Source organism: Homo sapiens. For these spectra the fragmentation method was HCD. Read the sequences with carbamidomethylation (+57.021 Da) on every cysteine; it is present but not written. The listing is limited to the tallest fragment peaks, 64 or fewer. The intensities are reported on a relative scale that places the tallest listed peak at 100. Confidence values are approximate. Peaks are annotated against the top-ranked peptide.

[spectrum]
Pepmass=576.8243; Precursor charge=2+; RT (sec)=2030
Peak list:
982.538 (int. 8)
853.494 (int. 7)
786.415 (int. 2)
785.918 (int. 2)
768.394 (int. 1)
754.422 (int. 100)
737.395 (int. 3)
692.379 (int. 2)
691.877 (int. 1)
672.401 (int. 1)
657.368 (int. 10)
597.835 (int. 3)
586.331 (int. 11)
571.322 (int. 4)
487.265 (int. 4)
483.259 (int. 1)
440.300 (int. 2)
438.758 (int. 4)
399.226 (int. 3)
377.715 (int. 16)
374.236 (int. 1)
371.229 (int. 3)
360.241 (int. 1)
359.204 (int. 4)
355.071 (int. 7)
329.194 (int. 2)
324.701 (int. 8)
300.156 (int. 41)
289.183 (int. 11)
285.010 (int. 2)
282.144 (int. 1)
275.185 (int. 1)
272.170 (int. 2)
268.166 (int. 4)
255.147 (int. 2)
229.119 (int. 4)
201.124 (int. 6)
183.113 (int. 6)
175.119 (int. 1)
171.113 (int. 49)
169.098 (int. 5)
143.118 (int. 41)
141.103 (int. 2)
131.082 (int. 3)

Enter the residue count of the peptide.
Peptide length = 11 residues.

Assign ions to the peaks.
{"internal PA-28": 141.10, "a2": 143.12, "internal PA": 169.10, "b2": 171.11, "y1": 175.12, "internal VE-28": 201.12, "internal VE": 229.12, "y2-17": 255.15, "internal VPA": 268.17, "y2": 272.17, "b3-18": 282.14, "b3": 300.16, "y6^2": 329.19, "y3": 359.20, "a4": 371.23, "y7^2": 377.72, "b4": 399.23, "y9-17^2": 483.26, "y4": 487.27, "y5": 586.33, "y6": 657.37, "y7-17": 737.40, "y7": 754.42, "y8": 853.49, "y9": 982.54}

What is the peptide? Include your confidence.
AVEVPAVQSPR
Conf.: very high, 99%

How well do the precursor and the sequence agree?
theoretical_mz=576.8222; error=+3.6 ppm.

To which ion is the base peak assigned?
Peak m/z 754.422 -> y7: the last 7 residues (PAVQSPR), charge 1+.